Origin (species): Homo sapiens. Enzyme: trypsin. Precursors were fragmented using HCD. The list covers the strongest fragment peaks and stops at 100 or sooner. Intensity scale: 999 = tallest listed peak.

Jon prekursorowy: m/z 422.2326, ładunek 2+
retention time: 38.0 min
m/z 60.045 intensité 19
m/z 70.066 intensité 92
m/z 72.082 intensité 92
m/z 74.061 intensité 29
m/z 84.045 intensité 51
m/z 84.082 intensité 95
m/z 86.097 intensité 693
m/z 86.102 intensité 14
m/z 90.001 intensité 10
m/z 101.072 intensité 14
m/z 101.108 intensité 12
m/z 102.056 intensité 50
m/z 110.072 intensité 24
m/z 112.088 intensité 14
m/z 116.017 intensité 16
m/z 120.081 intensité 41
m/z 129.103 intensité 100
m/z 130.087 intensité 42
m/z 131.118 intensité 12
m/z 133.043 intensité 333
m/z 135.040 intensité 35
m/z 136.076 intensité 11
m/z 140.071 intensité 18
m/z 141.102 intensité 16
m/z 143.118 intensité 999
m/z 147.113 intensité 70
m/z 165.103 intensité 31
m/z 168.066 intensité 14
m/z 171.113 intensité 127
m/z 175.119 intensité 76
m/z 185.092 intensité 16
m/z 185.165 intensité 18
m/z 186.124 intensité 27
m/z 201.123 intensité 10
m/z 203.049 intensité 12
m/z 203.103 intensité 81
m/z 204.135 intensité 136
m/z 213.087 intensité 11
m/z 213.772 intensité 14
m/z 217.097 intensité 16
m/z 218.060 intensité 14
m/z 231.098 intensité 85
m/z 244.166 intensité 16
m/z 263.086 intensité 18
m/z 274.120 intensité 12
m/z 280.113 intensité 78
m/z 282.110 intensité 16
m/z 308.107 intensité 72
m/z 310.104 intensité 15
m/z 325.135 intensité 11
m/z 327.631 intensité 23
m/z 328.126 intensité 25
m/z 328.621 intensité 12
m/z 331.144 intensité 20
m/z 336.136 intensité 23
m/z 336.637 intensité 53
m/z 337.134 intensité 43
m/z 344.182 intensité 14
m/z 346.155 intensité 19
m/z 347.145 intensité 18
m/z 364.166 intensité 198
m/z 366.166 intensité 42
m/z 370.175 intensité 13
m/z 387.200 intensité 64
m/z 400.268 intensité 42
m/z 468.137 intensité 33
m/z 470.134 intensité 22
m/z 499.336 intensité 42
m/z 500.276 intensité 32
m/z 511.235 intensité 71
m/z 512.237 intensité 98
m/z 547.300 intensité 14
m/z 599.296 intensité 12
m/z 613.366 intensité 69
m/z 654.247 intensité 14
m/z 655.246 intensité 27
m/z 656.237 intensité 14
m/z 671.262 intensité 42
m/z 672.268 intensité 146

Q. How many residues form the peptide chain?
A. Peptide length = 7 residues.

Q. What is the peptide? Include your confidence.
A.
#1 TEIIPDR [85%]

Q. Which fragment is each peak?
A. y1 at 175.12, y3 at 387.20, y5 at 613.37, b2 at 231.10, b3 at 344.18, y3-NH3 at 370.18, b2-H2O at 213.09, a1 at 74.06, a2 at 203.10, imm(P) at 70.07, imm(E-H2O) at 84.05, imm(L/I) at 86.10, imm(E) at 102.06, imm(R-NH3) at 112.09
Probably co-isolated: GLC[Carbamidomethyl]FC[Carbamidomethyl]GK, 2+, precursor 421.19. Ions: y1 at 147.11, b2 at 171.11, y2 at 204.14, b3 at 331.14, y3 at 364.17, y4 at 511.24, y5 at 671.26